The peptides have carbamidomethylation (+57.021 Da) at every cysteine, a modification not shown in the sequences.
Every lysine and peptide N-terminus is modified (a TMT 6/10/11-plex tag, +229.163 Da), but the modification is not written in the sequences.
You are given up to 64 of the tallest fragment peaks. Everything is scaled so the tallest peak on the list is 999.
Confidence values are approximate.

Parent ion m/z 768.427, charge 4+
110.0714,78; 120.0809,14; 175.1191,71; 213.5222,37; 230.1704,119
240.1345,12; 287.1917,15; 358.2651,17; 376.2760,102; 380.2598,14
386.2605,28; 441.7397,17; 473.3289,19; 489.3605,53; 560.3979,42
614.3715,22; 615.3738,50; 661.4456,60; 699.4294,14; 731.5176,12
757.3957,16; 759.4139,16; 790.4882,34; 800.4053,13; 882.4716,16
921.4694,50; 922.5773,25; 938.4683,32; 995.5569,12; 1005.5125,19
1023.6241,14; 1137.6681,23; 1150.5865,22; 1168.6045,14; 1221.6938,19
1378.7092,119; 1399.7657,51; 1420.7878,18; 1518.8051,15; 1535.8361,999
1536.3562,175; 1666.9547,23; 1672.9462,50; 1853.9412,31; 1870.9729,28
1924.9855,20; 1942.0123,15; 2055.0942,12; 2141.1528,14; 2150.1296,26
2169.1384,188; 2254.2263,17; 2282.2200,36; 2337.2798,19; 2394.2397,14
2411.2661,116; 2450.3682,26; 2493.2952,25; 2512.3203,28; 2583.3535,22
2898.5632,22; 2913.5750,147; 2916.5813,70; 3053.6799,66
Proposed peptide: VDINAPDVDVHGPDWHLKMPK
Match confidence: 90%
Modified residues: only the fixed ones | Explained intensity: 40% | Species: Homo sapiens | Measured neutral mass: 3069.679 Da | Stretches of unproven order: V1-D9, V10-H11, G12-D14, W15-M19
Fragment annotation: 1535.84: precursor++; 230.17: intact tag; 376.28: y1; 110.07: imm H; 1666.95: y10; 1150.59: b9-H2O; 473.33: y2; 358.27: y1-H2O; 699.43: y7++; 1168.60: b9

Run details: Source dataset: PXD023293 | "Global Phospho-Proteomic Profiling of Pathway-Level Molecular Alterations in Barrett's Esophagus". Sample: Homo sapiens. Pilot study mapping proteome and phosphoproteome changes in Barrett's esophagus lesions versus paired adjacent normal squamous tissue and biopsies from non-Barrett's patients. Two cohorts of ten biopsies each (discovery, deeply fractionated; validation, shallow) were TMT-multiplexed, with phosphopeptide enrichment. The sample: material: esophageal biopsy; multiplexed: Barrett's esophagus, paired adjacent normal and non-Barrett's control biopsies. The proteins underwent trypsin digestion. The measurements were made on Q Exactive HF-X. Note that fragments of known charge are reported as if singly charged.